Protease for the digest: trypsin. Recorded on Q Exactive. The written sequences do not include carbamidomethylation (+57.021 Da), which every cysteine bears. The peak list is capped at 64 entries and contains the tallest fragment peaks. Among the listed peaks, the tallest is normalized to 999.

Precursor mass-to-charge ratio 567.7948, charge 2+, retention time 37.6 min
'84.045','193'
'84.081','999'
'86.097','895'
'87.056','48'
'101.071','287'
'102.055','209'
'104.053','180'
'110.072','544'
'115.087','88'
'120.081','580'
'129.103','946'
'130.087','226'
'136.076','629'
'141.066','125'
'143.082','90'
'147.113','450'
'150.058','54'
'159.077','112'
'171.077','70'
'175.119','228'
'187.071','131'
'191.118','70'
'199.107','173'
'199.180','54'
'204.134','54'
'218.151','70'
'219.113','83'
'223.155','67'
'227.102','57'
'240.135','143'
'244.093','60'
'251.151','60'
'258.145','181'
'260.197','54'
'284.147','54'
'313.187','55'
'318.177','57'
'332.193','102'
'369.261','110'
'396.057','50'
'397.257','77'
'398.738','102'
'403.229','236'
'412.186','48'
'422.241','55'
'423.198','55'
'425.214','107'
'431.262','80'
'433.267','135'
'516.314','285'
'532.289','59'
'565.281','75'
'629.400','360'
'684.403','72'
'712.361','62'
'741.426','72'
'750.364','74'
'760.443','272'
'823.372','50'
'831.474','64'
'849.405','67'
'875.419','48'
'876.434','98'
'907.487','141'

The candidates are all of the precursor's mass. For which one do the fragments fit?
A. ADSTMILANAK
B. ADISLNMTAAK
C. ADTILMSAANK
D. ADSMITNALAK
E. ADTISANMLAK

Candidate A: ADSTMILANAK. The number of matched b and y ions is 8 for A, 3 for B, 4 for C, 4 for D and 3 for E.

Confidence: 99%
Labelled peaks: 84.081 [imm K-NH3], 86.097 [imm L/I], 87.056 [imm N], 104.053 [imm M], 129.103 [y1-H2O], 130.087 [y1-NH3], 147.113 [y1], 159.077 [a2], 187.071 [b2], 218.151 [y2], 332.193 [y3], 403.229 [y4], 422.241 [y8-H2O++], 516.314 [y5], 629.400 [y6], 760.443 [y7]